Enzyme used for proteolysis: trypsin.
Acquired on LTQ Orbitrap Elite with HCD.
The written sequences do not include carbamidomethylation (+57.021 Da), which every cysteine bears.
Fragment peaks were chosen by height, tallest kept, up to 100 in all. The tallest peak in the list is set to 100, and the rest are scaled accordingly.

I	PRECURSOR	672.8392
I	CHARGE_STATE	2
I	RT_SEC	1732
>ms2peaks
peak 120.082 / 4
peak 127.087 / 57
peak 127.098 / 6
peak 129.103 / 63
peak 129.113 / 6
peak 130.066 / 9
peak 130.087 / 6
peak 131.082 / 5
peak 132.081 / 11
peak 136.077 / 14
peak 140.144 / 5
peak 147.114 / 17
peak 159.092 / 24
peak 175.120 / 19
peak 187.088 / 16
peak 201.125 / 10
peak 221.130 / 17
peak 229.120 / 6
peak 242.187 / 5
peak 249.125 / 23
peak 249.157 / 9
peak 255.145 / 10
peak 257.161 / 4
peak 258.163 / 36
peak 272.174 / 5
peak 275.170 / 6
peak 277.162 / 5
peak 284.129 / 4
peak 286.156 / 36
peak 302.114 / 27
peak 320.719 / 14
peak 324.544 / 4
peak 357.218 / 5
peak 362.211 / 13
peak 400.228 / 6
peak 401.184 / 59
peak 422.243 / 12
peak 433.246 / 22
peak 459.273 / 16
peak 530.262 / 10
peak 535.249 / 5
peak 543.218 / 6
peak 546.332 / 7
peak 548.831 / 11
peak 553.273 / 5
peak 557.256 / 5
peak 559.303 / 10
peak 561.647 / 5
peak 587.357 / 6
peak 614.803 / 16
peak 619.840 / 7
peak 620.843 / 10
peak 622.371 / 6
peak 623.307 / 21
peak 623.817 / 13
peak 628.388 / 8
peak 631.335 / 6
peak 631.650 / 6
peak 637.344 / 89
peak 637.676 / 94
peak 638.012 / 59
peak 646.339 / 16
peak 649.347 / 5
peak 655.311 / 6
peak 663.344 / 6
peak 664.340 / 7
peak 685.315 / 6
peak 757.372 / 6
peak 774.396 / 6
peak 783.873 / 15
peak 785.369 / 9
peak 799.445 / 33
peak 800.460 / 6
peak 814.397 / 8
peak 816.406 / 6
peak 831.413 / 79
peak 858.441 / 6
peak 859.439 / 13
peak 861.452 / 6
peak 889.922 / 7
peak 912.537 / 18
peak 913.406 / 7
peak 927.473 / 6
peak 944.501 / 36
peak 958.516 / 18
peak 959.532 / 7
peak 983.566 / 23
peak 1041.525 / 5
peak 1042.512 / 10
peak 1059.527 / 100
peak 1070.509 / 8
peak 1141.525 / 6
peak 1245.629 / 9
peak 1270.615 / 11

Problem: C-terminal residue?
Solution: K, that is, lysine.

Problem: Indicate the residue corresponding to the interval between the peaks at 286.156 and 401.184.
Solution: The two peaks differ by 115.028; this matches aspartate (D), residue mass 115.027.

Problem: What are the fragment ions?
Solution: y1 = 147.114 | y2 = 275.170 | y3 = 422.243 | y4 = 559.303 | y5 = 646.339 | y6 = 774.396 | y7 = 831.413 | y8 = 944.501 | y9 = 1059.527 | y9(2+) = 530.262 | y10(2+) = 623.307 | b2 = 286.156 | b3 = 401.184 | b9 = 1070.509 | y1-H2O = 129.103 | y1-NH3 = 130.087 | y2-H2O = 257.161 | y6-NH3 = 757.372 | y7-NH3 = 814.397 | y8-NH3 = 927.473 | y9-H2O = 1041.525 | y9-NH3 = 1042.512 | y10-NH3(2+) = 614.803 | b5-H2O = 553.273 | a2 = 258.163 | immonium F = 120.082 | immonium W = 159.092

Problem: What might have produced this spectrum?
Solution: VWDIGQSHFQK (prob. 0.99)

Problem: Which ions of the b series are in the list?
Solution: b2, b3 and b9.